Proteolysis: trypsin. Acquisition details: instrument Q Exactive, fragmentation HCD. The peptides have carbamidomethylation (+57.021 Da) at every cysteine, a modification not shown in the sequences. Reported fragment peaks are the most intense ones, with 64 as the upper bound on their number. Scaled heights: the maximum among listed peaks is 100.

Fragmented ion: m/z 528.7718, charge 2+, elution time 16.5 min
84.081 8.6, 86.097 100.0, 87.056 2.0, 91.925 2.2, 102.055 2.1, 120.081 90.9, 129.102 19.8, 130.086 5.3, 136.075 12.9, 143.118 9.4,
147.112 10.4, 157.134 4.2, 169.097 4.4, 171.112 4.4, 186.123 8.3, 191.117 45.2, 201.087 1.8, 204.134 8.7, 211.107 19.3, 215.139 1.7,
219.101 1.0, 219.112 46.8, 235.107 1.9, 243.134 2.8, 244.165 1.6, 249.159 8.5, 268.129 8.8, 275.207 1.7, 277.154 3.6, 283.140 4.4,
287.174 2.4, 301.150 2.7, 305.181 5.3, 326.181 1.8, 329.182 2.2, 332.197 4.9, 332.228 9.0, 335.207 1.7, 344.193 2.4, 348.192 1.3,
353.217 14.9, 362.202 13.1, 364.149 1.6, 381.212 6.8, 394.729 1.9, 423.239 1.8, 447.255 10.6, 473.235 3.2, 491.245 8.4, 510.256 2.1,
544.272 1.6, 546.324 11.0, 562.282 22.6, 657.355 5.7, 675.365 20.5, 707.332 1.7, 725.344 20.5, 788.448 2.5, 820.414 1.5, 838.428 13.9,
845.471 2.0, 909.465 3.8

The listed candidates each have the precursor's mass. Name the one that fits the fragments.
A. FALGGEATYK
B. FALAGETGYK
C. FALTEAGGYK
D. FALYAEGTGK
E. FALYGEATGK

Choose D, FALYAEGTGK. The b and y ions that match come to 6 for A, 6 for B, 7 for C, 11 for D and 9 for E.

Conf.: confident
Explained peaks: y1 at 147.112; y2 at 204.134; y3 at 305.181; y4 at 362.202; y5 at 491.245; y6 at 562.282; y7 at 725.344; y8 at 838.428; y9 at 909.465; b2 at 219.112; b3 at 332.197; y1-H2O at 129.102; y1-NH3 at 130.086; y2-H2O at 186.123; y3-H2O at 287.174; y4-H2O at 344.193; y5-H2O at 473.235; y6-H2O at 544.272; y7-H2O at 707.332; y8-H2O at 820.414; a2 at 191.117; internal-AE at 201.087; internal-YA at 235.107; internal-LY-CO at 249.159; internal-LY at 277.154; internal-ALY at 348.192; internal-YAE at 364.149; imm. K-NH3 at 84.081; imm. L/I at 86.097; imm. E at 102.055; imm. F at 120.081; imm. Y at 136.075